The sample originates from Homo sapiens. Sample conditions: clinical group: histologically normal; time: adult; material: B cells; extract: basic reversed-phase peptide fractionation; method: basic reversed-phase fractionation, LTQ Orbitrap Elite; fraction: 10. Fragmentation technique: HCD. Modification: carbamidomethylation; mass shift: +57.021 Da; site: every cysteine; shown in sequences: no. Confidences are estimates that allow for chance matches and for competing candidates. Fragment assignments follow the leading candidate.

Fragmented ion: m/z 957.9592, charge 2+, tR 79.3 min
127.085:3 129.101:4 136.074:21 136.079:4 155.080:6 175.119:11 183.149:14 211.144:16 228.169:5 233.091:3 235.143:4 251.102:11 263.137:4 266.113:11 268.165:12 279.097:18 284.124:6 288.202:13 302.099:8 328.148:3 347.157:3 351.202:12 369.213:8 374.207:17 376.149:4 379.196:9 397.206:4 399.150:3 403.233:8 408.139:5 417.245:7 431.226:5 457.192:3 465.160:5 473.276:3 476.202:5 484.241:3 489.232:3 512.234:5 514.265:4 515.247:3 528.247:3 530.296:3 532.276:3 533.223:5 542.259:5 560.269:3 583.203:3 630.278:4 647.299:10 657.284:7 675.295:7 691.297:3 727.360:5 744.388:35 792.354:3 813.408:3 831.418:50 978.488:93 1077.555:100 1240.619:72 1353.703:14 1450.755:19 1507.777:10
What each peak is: y1 at 175.119, y2 at 288.202, y3 at 417.245, y6 at 744.388, y7 at 831.418, y8 at 978.488, y9 at 1077.555, y10 at 1240.619, y11 at 1353.703, y12 at 1450.755, y13 at 1507.777, b2 at 279.097, b3 at 408.139, b4 at 465.160, b6 at 675.295, y6-NH3 at 727.360, y7-H2O at 813.408, b6-H2O at 657.284, a2 at 251.102, a6 at 647.299, int GP-CO at 127.085, int GP at 155.080, int PL-CO at 183.149, int PL at 211.144, int YV-CO at 235.143, int YV at 263.137, int EGP-H2O at 266.113, int GPL at 268.165, int EGP at 284.124, int DEG at 302.099, int PTE at 328.148, int PLY at 374.207, int EGPL at 397.206, int DEGP at 399.150, int GPLY at 431.226, int PTEE at 457.192, int PLYV at 473.276, imm(Y) at 136.074
Sequence: YDEGPLYVFSPTEELR
Confidence in the match: 0.99
Mods: none | Molecular formula: C88H127N19O29 | Calculated monoisotopic mass: 1913.9047 Da | Precursor error: -0.4 ppm | Cleavages seen: 12 of 15 | Organism: Homo sapiens